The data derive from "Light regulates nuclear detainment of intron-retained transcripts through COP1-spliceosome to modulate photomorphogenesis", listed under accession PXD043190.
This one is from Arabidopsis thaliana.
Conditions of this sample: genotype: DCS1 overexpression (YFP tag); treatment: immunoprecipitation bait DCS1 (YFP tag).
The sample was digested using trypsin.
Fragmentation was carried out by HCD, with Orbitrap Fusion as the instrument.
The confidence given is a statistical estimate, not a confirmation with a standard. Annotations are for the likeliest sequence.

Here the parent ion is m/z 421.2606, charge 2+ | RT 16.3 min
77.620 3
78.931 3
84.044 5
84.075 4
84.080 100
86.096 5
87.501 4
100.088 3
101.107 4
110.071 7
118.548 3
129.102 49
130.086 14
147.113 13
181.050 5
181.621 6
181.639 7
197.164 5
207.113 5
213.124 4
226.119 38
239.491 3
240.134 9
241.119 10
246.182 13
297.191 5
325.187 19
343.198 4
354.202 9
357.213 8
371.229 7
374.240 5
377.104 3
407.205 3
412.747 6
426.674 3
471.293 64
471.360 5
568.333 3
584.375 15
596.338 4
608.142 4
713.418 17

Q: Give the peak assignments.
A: y1 at 147.113; y2 at 246.182; y3 at 374.240; y4 at 471.293; y5 at 584.375; y6 at 713.418; y6^2+ at 357.213; b3 at 371.229; b5 at 596.338; y1-H2O at 129.102; y1-NH3 at 130.086; b2-H2O at 240.134; b2-NH3 at 241.119; b3-NH3 at 354.202; a1 at 101.107; p-NH3^2+ at 412.747; internal-PQV at 325.187; imm(E-H2O) at 84.044; imm(K-NH3) at 84.080; imm(L/I) at 86.096

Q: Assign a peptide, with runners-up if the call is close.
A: {"KEIPQVK": "very strong"}